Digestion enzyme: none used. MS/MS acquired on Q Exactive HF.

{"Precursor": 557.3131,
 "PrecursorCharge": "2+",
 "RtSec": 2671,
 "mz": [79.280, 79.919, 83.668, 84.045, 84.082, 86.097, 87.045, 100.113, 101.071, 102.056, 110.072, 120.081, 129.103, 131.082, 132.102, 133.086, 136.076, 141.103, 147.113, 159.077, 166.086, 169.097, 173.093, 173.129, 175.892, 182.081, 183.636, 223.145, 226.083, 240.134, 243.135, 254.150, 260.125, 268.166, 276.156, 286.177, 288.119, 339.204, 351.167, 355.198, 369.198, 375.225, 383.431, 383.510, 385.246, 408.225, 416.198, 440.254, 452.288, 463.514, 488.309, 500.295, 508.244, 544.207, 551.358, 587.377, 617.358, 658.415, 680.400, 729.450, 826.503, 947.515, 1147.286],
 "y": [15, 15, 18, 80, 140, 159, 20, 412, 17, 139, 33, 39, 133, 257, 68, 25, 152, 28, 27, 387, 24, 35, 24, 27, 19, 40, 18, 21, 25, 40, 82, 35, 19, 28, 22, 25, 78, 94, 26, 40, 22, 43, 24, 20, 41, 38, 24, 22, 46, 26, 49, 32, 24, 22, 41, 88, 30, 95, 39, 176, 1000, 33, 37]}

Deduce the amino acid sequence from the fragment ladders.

The 2+ precursor at m/z 557.3131 corresponds to a neutral mass of 1112.612 Da.

y series read C-terminus first; origin at water plus a proton (19.018):
y1 147.113: +128.095 = K
y2 276.156: +129.043 = E
y3 375.225: +99.069 = V
y4 488.309: +113.084 = L/I
y5 587.377: +99.068 = V
y6 658.415: +71.038 = A
y7 729.450: +71.035 = A
y8 826.503: +97.053 = P
Difference between MH+ and the last y ion: 287.12 = a gap (could be T + W, in either order)

Reading the b ions from the N-terminus, with a proton (1.007) as the start:
b2 159.077: +158.070 = a gap (could be A + S, or G + T, in either order)
b3 288.119: +129.042 = E

Putting the steps together: (158.070 Da)EPAAVLVEK. This is not a full sequence. Mass does not tell L from I, so L stands for either.

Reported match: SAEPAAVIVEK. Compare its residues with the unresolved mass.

158.070 Da is SA, whose residues add up to 158.069.
Total: 1112.608 Da calculated, 1112.612 Da from the precursor.

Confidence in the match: high, 99%
Fragment assignments:
147.11,y1+
276.16,y2+
375.23,y3+
488.31,y4+
587.38,y5+
658.42,y6+
729.45,y7+
826.50,y8+
159.08,b2+
288.12,b3+
129.10,y1-H2O+
131.08,a2+
260.13,a3+
141.10,internal-PA-CO
169.10,internal-PA
240.13,internal-PAA
339.20,internal-PAAV
452.29,internal-PAAVI
551.36,internal-PAAVIV
84.05,immonium E-H2O
84.08,immonium K-NH3
86.10,immonium L/I
102.06,immonium E